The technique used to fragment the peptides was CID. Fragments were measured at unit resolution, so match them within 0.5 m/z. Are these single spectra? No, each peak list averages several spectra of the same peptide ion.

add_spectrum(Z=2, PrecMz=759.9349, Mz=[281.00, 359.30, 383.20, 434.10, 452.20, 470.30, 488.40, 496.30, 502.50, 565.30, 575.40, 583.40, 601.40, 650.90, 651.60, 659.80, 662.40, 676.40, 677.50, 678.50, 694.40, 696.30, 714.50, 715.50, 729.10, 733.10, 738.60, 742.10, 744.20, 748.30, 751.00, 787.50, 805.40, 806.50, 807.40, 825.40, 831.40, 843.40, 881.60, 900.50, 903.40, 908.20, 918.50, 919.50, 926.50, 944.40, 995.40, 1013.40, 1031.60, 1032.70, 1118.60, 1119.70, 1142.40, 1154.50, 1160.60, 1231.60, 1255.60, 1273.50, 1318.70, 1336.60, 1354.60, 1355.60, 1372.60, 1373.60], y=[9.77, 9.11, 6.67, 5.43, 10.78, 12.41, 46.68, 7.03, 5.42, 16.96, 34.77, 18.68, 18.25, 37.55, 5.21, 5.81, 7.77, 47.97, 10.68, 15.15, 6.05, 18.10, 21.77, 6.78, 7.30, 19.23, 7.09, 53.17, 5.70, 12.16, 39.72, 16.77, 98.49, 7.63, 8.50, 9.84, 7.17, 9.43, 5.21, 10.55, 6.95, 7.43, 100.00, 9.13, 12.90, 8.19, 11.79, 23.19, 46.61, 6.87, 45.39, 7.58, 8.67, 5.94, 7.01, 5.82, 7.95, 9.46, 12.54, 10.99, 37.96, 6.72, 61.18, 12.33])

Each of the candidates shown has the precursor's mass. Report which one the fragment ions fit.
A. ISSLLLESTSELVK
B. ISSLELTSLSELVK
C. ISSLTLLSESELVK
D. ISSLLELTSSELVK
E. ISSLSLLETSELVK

E; ISSLSLLETSELVK.

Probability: 99%
Marked peaks: 918.50 y8, 805.40 y7, 676.40 y6, 488.40 y4, 1031.60 y9, 1118.60 y10, 751.00 prec-H2O^2, 650.90 y12-H2O^2, 575.40 y5, 714.50 b7, 583.40 b6-H2O, 601.40 b6, 787.50 y7-H2O, 926.50 b9-H2O, 1318.70 y12, 470.30 b5-H2O or y4-H2O, 677.50 y6+i, 900.50 y8-H2O, 825.40 b8-H2O, 843.40 b8, 919.50 y8+i, 359.30 y3, 944.40 b9, 1255.60 b12-H2O, 806.50 y7+i, 1119.70 y10+i, 1160.60 b11, 1032.70 y9+i, 715.50 b7+i, 383.20 b4-H2O, 694.40 y13-H2O^2, 1231.60 y11, 659.80 y12^2